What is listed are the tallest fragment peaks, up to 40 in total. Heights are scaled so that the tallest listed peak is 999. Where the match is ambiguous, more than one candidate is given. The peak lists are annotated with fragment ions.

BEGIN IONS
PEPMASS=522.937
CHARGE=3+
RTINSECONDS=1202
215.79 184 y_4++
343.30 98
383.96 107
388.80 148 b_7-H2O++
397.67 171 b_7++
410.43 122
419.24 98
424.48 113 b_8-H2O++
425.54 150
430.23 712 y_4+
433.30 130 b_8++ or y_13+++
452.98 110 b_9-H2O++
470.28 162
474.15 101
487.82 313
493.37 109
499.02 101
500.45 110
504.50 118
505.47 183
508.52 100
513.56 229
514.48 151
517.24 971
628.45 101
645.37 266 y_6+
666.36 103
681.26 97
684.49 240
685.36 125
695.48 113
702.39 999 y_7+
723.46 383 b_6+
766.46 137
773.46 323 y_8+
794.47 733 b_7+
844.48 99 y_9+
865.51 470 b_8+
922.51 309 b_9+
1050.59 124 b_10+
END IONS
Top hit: [Carbamidomethyl]-LVHTSQAAGQSPSAR
Reliability: 40%
Alternative assignments: LVH[Carbamidomethyl]TSQAAGQSPSAR 30%
These differ only in where the modification sits.
Measured neutral mass: 1565.789 Da

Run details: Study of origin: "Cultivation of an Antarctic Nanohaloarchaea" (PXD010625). The digesting enzyme was trypsin. The mass spectrometer was Orbitrap Fusion Lumos. Low-resolution MS/MS; allow 0.5 m/z on fragment masses.